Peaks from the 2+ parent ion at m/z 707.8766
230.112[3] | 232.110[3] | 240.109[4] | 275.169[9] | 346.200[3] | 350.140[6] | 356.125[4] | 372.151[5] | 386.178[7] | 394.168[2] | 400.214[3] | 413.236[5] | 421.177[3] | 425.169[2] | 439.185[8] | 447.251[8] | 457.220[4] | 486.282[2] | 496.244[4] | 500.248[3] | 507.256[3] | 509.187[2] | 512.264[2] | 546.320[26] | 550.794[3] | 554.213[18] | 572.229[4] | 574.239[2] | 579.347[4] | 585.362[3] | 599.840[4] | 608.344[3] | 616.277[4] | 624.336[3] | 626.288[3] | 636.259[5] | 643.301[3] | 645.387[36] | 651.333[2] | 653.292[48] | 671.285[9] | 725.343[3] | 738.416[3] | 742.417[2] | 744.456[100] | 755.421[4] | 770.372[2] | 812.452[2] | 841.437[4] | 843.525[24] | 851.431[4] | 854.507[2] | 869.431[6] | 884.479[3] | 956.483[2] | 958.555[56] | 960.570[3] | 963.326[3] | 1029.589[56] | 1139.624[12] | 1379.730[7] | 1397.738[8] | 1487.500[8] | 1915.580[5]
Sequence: EAGQADVVVVTAGAK (very high)
Modifications: none
Elemental formula: C60H103N17O22
Error: -5.4 ppm
Cleavages seen: 9 of 14
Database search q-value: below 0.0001
Observed mass: 1413.739 Da
Residues whose order the peaks leave open: E1-Q4, G13-K15
Fragment assignments: a3 = 230.11 | y3 = 275.17 | y4 = 346.20 | GQAD internal = 372.15 | DVVV internal = 413.24 | b5-18 = 439.19 | y5 = 447.25 | y6 = 546.32 | b6-18 = 554.21 | b6 = 572.23 | a7 = 643.30 | y7 = 645.39 | b7-18 = 653.29 | b7 = 671.29 | y8 = 744.46 | b8 = 770.37 | a9 = 841.44 | y9 = 843.53 | b9-18 = 851.43 | b9 = 869.43 | y10 = 958.56 | y11 = 1029.59 | y12-18 = 1139.62

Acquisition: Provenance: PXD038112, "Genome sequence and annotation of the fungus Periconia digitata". Species: Periconia digitata. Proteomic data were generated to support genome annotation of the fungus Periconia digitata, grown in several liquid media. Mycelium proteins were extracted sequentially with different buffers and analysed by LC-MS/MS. The sample: strain: Y3 (CNCM I-4278); material: mycelium. Enzyme: trypsin. The experiment used timsTOF Pro as its mass spectrometer.